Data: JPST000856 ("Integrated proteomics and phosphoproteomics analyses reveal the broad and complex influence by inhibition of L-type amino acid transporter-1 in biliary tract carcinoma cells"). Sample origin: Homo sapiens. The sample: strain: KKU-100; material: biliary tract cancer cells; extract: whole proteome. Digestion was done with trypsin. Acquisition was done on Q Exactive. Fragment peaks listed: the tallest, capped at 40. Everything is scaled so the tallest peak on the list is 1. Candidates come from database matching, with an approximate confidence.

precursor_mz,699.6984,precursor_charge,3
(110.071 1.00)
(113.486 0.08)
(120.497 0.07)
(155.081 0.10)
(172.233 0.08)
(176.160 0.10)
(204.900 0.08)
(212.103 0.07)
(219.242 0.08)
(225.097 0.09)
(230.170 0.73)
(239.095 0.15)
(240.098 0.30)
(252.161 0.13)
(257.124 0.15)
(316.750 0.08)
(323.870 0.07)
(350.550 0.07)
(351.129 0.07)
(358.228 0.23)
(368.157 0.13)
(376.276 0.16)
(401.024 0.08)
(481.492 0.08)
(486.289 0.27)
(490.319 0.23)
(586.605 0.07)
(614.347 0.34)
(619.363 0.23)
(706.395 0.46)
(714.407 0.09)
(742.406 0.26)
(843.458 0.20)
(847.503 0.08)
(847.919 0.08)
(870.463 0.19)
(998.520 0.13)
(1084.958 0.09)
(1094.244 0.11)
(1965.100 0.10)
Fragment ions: imm(H) (110.071), HS internal (225.097), cleaved tag (230.170), QQ internal (257.124), b1 (358.228), y1 (376.276), b2 (486.289), y2 (490.319), b3 (614.347), y3 (619.363), y4 (706.395), a4 (714.407), b4 (742.406), y5 (843.458), b5 (870.463), b6 (998.520)
Candidate: (tmt)-QQQQQQQQHSENK(tmt) - confident, 99%
Modifications: a TMT 6/10/11-plex tag on the N-terminus and a TMT 6/10/11-plex tag on K13
Precursor mass error: -1.5 ppm
Matched intensity: 67%
Protein match: ATP-dependent RNA helicase DHX29 (DHX29, Q7Z478)
Organism: Homo sapiens
Neutral mass: 2096.073 Da